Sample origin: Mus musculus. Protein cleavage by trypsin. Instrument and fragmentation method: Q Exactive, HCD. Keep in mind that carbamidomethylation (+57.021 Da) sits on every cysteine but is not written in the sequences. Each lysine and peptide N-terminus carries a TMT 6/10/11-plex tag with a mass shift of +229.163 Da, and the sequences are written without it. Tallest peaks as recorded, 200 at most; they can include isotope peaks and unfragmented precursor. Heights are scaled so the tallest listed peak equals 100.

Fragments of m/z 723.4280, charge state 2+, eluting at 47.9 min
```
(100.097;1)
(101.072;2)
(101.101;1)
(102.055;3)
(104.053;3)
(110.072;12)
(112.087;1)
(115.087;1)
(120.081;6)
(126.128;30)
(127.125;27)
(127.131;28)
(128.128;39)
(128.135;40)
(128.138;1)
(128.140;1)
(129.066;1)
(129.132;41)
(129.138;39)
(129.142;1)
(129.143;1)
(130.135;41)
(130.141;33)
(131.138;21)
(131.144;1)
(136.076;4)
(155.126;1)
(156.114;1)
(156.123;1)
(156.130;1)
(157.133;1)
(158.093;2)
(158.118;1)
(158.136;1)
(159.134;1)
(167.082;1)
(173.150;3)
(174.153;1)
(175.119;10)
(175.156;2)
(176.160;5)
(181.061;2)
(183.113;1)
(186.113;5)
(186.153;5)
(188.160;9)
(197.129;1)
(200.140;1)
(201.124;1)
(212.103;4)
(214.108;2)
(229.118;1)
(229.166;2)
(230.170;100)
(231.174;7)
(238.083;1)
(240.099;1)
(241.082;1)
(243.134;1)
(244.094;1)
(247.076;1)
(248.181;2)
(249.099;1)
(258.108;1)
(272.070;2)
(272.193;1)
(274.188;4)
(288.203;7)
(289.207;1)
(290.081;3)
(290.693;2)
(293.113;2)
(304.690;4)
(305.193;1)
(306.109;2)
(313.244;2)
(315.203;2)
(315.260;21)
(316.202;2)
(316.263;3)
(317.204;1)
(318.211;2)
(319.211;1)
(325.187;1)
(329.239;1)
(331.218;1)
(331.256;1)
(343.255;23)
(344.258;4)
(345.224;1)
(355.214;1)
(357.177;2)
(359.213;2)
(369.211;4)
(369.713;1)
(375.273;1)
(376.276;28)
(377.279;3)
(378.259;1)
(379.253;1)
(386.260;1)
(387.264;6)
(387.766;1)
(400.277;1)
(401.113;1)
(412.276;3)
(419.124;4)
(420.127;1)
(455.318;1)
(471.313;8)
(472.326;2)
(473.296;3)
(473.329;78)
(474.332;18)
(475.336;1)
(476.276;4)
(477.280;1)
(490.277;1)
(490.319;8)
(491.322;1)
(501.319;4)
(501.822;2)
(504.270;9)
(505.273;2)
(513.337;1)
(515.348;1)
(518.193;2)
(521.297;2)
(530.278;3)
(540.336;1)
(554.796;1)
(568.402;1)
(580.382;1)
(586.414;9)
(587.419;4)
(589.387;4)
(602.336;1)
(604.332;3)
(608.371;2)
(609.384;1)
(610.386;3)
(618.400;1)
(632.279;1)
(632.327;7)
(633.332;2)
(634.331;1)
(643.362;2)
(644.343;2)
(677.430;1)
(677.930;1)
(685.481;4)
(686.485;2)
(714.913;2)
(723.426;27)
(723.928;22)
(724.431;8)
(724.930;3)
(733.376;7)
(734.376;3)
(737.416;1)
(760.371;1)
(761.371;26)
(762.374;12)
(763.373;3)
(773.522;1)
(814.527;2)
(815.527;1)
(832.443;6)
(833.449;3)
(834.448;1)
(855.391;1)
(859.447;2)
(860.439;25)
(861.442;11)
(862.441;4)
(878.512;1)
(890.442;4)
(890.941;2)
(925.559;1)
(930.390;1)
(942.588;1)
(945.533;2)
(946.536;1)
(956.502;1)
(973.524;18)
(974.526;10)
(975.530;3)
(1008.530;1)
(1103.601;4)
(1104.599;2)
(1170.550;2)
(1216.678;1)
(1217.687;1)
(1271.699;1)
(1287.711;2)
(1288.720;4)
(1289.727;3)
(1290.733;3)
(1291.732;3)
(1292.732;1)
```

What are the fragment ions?
y1+ +K 376.276, y2+ +P 473.329, y3+ +L 586.414, y4+ +V 685.481, y5+ +E 814.527, y7+ +CQ(+0.98) 1103.601, b1+ +I 343.255, b3+ +CQ(+0.98) 632.327, b4+ +E 761.371, b5+ +V 860.439, b6+ +L 973.524, y2-H2O+ 455.318, y3-H2O+ 568.402, y6-H2O+ 925.559, b6-NH3+ 956.502, a1+ 315.260, a3+ 604.332, a4+ 733.376, a5+ 832.443, a6+ 945.533, precursor-NH3++ 714.913, precursor++ 723.426, int EV-CO 201.124, int EV 229.118, int CQ(+0.98) 290.081, int CQ(+0.98)E-H2O 401.113, int CQ(+0.98)E 419.124, int CQ(+0.98)EV 518.193, immonium E 102.055, cleaved tag 230.170, reporter ion 126.128, reporter ion 127.125, reporter ion 127.131, reporter ion 128.128, reporter ion 128.135, reporter ion 128.138, reporter ion 128.140, reporter ion 129.132, reporter ion 129.138, reporter ion 129.142, reporter ion 129.143, reporter ion 130.135, reporter ion 130.141, reporter ion 131.138, reporter ion 131.144, cleaved tag isotope 231.174, a1+ isotope 316.263, b1+ isotope 344.258, y1+ isotope 377.279, int CQ(+0.98)E isotope 420.127, y2+ isotope 474.332, y2+ 2nd isotope 475.336, y3+ isotope 587.419, b3+ isotope 633.332, b3+ 2nd isotope 634.331, y4+ isotope 686.485, precursor++ isotope 723.928, precursor++ 2nd isotope 724.431, precursor++ 3rd isotope 724.930, a4+ isotope 734.376, b4+ isotope 762.374, b4+ 2nd isotope 763.373, y5+ isotope 815.527, a5+ isotope 833.449, a5+ 2nd isotope 834.448, b5+ isotope 861.442, b5+ 2nd isotope 862.441, a6+ isotope 946.536, b6+ isotope 974.526, b6+ 2nd isotope 975.530, y7+ isotope 1104.599

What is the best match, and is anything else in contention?
ICQ(+0.98)EVLPK
P(correct): 99%

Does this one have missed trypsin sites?
No, none.

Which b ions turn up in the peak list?
b1, b3, b4, b5 and b6.

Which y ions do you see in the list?
y1, y2, y3, y4, y5 and y7.